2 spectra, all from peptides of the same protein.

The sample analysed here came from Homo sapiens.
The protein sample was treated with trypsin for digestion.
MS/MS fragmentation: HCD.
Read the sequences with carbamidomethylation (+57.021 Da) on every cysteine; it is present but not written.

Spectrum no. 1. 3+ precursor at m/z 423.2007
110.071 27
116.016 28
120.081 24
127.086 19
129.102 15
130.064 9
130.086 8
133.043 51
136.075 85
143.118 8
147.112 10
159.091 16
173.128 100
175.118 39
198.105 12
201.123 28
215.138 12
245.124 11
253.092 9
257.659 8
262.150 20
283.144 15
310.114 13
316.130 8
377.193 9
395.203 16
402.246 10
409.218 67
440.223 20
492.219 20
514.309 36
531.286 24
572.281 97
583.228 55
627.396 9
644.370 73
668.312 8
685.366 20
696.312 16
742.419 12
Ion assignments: y1 +R at 175.118; y2 +S at 262.150; y3 +F at 409.218; y4 +Y at 572.281; y5 +I at 685.366; b2 +HN[Deamidated] at 253.092; b3 +G at 310.114; b5 +IC at 583.228; b6 +I at 696.312; y2-NH3 at 245.124; a6 at 668.312; immonium H at 110.071; immonium F at 120.081; immonium C(cam) at 133.043; immonium Y at 136.075
Call: HN[Deamidated]GICIYFSR (confident)

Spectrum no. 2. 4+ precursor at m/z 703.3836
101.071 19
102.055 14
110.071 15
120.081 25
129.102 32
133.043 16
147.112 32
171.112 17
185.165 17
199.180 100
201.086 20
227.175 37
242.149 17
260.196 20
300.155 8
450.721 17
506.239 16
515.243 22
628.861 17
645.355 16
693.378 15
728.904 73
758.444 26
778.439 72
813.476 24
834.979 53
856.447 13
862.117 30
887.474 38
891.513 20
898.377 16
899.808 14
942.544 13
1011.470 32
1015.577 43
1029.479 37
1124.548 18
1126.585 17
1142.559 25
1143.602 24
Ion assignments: y1 +K at 147.112; y2 +L at 260.196; y5 +QEQ at 645.355; y6 +L at 758.444; y7 +E at 887.474; y8 +K at 1015.577; y10++ +LQ at 628.861; y11++ +E at 693.378; y12++ +A at 728.904; y13++ +V at 778.439; y14++ +I at 834.979; y15++ +I at 891.513; y21+++ at 862.117; y22+++ +L at 899.808; b2 +LL at 227.175; b8 at 1029.479; b8++ at 515.243; b9 +I at 1142.559; y1-H2O at 129.102; b8-H2O at 1011.470; b8-H2O++ at 506.239; b9-H2O at 1124.548; a2 at 199.180; int. VA at 171.112; int. AE at 201.086; int. LQ at 242.149; int. VAE at 300.155; immonium Q at 101.071; immonium E at 102.055; immonium H at 110.071; immonium F at 120.081; immonium C(cam) at 133.043
Call: LLCEHQFTIIVAELQKELQEQLK (confident)

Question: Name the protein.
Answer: Nuclear pore complex protein Nup155 (NUP155, O75694).

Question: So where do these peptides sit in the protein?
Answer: HNGICIYFSR (663-672), LLCEHQFTIIVAELQKELQEQLK (797-819).

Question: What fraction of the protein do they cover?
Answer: 33 of 1391 residues, which is 2%.